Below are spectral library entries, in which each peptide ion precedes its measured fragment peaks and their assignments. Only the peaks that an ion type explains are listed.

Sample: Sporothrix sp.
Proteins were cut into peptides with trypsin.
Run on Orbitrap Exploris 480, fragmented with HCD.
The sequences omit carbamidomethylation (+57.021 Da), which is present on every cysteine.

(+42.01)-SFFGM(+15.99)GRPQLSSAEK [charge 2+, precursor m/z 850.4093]
(120.081) 68 = imm F / (129.102) 31 = y1-H2O / (130.086) 21 = y1-NH3 / (147.113) 38 = y1 / (226.119) 10 = internal-PQ / (258.145) 19 = y2-H2O / (259.108) 27 = b2-H2O / (276.155) 17 = y2 /
(277.120) 10 = b2 / (347.193) 11 = y3 / (424.184) 7 = b3 / (434.225) 11 = y4 / (481.206) 8 = b4 / (521.258) 11 = y5 / (680.355) 8 = y13-CH4SO 2+ / (712.348) 6 = y13 2+ /
(777.370) 9 = b14 2+ / (818.410) 100 = prec-CH4SO 2+ / (841.400) 27 = prec-H2O 2+ / (841.913) 18 = prec-NH3 2+ / (859.448) 14 = y8 / (1066.493) 7 = b9 / (1072.582) 8 = y10 / (1202.604) 6 = y11-NH3 /
(1212.632) 13 = y12-CH4SO / (1276.646) 8 = y12 / (1359.710) 6 = y13-CH4SO / (1424.668) 7 = b13 / (1489.707) 17 = b14-CH4SO / (1553.704) 8 = b14
Certainty: 99%

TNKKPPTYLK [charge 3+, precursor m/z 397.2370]
(129.102) 100 = y1-H2O / (130.086) 32 = y1-NH3 / (136.076) 17 = imm Y / (147.113) 35 = y1 / (181.097) 4 = internal-PT-H2O / (199.108) 7 = internal-PT / (216.099) 12 = b2 / (228.136) 4 = b4-NH3 2+ /
(243.146) 4 = internal-NK / (257.197) 8 = internal-KK / (260.198) 9 = y2 / (311.185) 4 = y5 2+ / (359.711) 12 = y6 2+ / (363.553) 7 = y9 3+ / (375.216) 4 = b7-H2O 2+ / (384.224) 3 = b7 2+ /
(391.232) 10 = prec-H2O 3+ / (423.264) 6 = y3 / (423.760) 6 = y7 2+ / (454.281) 4 = b4-H2O / (455.265) 5 = b4-NH3 / (475.258) 4 = internal-PTYL / (487.804) 3 = y8 2+ / (524.309) 10 = y4 /
(572.312) 9 = internal-PPTYL / (621.363) 26 = y5 / (700.402) 7 = y6-H2O / (718.414) 51 = y6 / (846.508) 6 = y7
Certainty: 99%

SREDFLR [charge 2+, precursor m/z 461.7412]
(120.081) 26 = imm F / (158.092) 19 = y1-NH3 / (175.119) 100 = y1 / (227.115) 15 = b2-NH3 / (435.272) 25 = y3 / (453.228) 8 = prec-NH3 2+ / (488.208) 37 = b4 / (550.300) 8 = y4 /
(635.278) 28 = b5 / (661.322) 10 = y5-H2O / (679.343) 27 = y5 / (720.368) 12 = a6 / (748.361) 14 = b6
Certainty: 95%